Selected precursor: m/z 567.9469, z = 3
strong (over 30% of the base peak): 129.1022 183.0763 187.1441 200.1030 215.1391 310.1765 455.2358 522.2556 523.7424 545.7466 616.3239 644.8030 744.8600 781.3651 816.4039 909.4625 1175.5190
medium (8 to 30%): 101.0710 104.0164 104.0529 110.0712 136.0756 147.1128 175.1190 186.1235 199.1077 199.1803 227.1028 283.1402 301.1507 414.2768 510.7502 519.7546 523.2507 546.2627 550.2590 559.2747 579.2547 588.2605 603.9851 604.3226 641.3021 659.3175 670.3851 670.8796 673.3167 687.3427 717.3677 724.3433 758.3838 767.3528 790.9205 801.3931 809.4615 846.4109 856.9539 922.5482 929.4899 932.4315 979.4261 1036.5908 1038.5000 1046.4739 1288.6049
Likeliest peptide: AQTIIENC(pam)VHPDYK
Estimated probability: 0.90
Mods: propionamide on C8
Theoretical neutral mass: 1700.8192 Da
Intensity explained: 37%
Bond coverage: 11 of 13
From protein: Succinate CoA transferase (Amuc_0206, B2UMA1)
Protein's organism: Akkermansia muciniphila
Observed mass: 1700.819 Da
Peak annotations: y(1) = 147.11, y(2) = 310.18, y(4) = 522.26, y(5) = 659.32, y(6) = 758.38, y(7) = 932.43, y(8) = 1046.47, y(8)++ = 523.74, y(9) = 1175.52, y(9)++ = 588.26, y(10) = 1288.60, y(10)++ = 644.80, b(2) = 200.10, b(3) = 301.15, y(1)-H2O = 129.10, y(5)-H2O = 641.30, y(9)-H2O++ = 579.25, b(2)-NH3 = 183.08, b(3)-H2O = 283.14, imm Q = 101.07, imm H = 110.07, imm Y = 136.08

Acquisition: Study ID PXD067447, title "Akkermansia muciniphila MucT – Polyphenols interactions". The sample derives from Akkermansia muciniphila ATCC BAA-835. Conditions of this sample: strain: MucT (ATCC BAA-835); material: cells; medium: basal medium; treatment: vehicle control; time: 12 h. For digestion, trypsin was used. Recorded with HCD fragmentation (instrument: Orbitrap Exploris 480).